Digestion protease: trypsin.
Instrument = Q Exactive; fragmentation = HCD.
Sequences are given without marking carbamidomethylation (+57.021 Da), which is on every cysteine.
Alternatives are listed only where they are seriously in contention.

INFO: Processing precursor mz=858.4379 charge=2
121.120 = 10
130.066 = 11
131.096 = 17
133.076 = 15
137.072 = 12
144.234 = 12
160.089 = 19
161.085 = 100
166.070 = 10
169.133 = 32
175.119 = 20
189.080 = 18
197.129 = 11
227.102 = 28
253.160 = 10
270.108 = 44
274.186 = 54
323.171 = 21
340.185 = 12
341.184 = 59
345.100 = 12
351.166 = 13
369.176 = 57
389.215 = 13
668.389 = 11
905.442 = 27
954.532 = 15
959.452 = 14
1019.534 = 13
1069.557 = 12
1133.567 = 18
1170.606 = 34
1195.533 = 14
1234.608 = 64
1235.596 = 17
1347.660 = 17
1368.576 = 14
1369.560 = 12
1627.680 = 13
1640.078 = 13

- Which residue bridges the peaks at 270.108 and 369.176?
  A residue mass of 99.068, that of valine (V), matches the observed gap of 99.068.

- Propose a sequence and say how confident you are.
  {"DGPVITDLGNM(+15.99)VVDVR": "99%"}

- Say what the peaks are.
  175.119 [y1], 270.108 [b3], 274.186 [y2], 341.184 [a4], 351.166 [b4-18], 369.176 [b4], 389.215 [y3], 905.442 [y8], 954.532 [y9-64], 1069.557 [y10-64], 1133.567 [y10], 1170.606 [y11-64], 1234.608 [y11]

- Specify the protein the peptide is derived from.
  ribose-5-phosphate isomerase (LOC112272703, A0A2K1IXK1), residues 241 to 256.

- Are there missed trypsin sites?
  None were missed.

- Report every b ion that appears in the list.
  b3 and b4.